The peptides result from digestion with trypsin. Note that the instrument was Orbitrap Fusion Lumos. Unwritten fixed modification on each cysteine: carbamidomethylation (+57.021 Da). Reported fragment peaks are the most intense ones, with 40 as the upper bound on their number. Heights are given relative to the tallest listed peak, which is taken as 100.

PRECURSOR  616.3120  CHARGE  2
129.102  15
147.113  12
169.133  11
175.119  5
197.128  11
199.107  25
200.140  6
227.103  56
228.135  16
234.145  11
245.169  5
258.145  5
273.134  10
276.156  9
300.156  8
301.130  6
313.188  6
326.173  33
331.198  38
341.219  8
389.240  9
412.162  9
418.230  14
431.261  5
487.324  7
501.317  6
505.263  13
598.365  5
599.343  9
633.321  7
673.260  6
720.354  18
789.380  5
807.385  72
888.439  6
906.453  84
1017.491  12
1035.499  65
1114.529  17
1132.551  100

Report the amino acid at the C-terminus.
K = lysine.

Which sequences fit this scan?
VPEVSSQSSPSK
Confidence: 99%

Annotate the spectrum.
{"129.10": "y1-H2O", "147.11": "y1", "169.13": "a2", "197.13": "b2", "199.11": "int. PE-CO", "227.10": "int. PE", "234.15": "y2", "313.19": "y3-H2O", "326.17": "b3", "331.20": "y3", "418.23": "y4", "505.26": "y5", "633.32": "y6", "720.35": "y7", "789.38": "y8-H2O", "807.39": "y8", "888.44": "y9-H2O", "906.45": "y9", "1017.49": "y10-H2O", "1035.50": "y10", "1114.53": "y11-H2O", "1132.55": "y11"}

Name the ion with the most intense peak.
Ion: y11. m/z: 1132.551. Corresponds to the last 11 residues (PEVSSQSSPSK), charge 1+.

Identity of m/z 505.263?
What appears at m/z 505.263 is y5, namely the last 5 residues (SSPSK), charge 1+.

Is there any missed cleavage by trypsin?
None.